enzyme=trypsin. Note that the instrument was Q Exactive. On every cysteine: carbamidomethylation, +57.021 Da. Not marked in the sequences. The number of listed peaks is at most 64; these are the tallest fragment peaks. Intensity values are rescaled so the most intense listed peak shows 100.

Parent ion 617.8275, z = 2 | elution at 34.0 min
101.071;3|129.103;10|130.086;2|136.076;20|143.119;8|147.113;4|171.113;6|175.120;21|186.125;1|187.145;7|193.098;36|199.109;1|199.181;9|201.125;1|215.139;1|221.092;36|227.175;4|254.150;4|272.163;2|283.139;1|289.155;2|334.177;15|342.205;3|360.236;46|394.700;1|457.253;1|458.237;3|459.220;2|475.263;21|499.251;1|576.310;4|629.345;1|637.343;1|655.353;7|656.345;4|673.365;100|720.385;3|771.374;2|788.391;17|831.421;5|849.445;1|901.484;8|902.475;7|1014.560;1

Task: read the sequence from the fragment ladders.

For precursor m/z 617.8275 and charge 2+: neutral mass 1233.640 Da.

Stepping through the y ions from the C-terminus, beginning from water plus a proton (19.018):
y1 175.120: +156.102 = R
y3 360.236: +185.116 = a gap that may be G + K (this step gives no order)
y4 475.263: +115.027 = a mass that would fit D
y5 576.310: +101.047 = T
y6 673.365: +97.055 = P
y7 788.391: +115.026 = D
y8 901.484: +113.093 = L/I
y9 1014.560: +113.076 = L/I
How far from the last y ion to MH+? 220.09 = a gap that may be G + Y (this step gives no order)

b ions read from the N-terminal end; the starting point is a proton (1.007):
b2 221.092: +220.085 = a gap that may be G + Y (this step gives no order)
b3 334.177: +113.085 = L/I

So far the sequence reads <220.085>LLDPT<115.027><185.116>R, with masses in place of the unread parts. Read L as L or I.

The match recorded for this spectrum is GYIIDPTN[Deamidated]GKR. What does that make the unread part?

220.085 Da is GY, whose residues add up to 220.085.
115.027 Da is N[Deamidated], whose residues add up to 115.027.
185.116 Da is GK, whose residues add up to 185.116.
The peptide's calculated mass is 1233.635 Da.

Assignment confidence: 0.99
Fragment assignments: 673.365 y6, 360.236 y3, 193.098 a2, 221.092 b2, 175.120 y1, 475.263 y4, 136.076 imm Y, 788.391 y7, 334.177 b3, 199.181 II-CO internal, 901.484 y8, 655.353 y6-H2O, 171.113 PT-CO internal, 576.310 y5, 227.175 II internal, 458.237 y4-NH3, 342.205 IID internal, 499.251 PTN[Deamidated]GK internal, 186.125 GK internal, 394.700 y7^2, 199.109 PT internal, 1014.560 y9, 457.253 y4-H2O